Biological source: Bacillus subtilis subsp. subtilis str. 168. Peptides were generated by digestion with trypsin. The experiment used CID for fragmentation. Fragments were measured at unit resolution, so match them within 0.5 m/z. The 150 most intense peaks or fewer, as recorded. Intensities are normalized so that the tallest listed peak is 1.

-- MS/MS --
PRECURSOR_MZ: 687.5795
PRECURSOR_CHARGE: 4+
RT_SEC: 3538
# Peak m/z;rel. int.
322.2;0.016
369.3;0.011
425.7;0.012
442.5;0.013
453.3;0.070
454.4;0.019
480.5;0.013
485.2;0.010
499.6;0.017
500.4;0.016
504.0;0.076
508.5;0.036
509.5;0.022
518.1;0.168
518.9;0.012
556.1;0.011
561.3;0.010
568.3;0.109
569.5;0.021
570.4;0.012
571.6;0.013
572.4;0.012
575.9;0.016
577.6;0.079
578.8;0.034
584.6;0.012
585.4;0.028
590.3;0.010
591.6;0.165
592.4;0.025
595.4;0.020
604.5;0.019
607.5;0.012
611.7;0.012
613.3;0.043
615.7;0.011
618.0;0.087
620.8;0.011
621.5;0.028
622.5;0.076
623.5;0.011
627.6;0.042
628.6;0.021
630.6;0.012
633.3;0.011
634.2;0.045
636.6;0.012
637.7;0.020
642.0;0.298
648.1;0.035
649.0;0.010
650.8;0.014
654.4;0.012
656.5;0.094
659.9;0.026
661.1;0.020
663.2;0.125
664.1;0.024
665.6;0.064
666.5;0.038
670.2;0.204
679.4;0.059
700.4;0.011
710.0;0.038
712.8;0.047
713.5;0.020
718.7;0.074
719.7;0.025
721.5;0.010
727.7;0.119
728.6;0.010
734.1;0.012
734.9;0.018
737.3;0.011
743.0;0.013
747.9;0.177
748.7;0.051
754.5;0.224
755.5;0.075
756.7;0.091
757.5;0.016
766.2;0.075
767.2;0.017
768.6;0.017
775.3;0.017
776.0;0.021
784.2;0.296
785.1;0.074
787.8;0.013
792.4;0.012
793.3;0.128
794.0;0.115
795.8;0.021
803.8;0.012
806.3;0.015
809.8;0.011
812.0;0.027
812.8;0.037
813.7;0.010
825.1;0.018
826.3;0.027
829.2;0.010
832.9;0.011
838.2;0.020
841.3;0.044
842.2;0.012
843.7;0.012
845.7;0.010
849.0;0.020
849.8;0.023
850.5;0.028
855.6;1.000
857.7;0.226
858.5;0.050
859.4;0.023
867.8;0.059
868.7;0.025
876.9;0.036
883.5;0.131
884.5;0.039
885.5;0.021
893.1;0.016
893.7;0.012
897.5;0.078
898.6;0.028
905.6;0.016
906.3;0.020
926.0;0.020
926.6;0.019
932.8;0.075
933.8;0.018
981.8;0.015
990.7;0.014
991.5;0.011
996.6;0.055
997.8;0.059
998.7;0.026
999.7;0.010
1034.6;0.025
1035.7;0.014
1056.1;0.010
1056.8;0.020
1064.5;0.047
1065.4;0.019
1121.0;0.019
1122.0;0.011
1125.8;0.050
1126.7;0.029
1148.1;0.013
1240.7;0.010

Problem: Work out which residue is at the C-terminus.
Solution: Arginine, symbol R.

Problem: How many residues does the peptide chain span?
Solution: It has 22 residues.

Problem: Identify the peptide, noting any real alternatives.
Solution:
* ALGEHLFEHFIEAKEIEWDMFR [0.99]

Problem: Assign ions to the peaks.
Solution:
* 453.3 = y3
* 568.3 = y4
* 754.5 = y5
* 883.5 = y6
* 996.6 = y7
* 663.2 = y10++
* 784.2 = y12++
* 857.7 = y13++
* 618.0 = y14+++
* 793.3 = y18+++
* 508.5 = b5
* 621.5 = b6
* 897.5 = b8
* 1034.6 = b9
* 518.1 = b9++
* 591.6 = b10++
* 648.1 = b11++
* 997.8 = b17++
* 727.7 = y11++ or b18+++
* 454.4 = y3 13C
* 569.5 = y4 13C
* 755.5 = y5 13C
* 884.5 = y6 13C
* 898.6 = b8 13C
* 1035.7 = b9 13C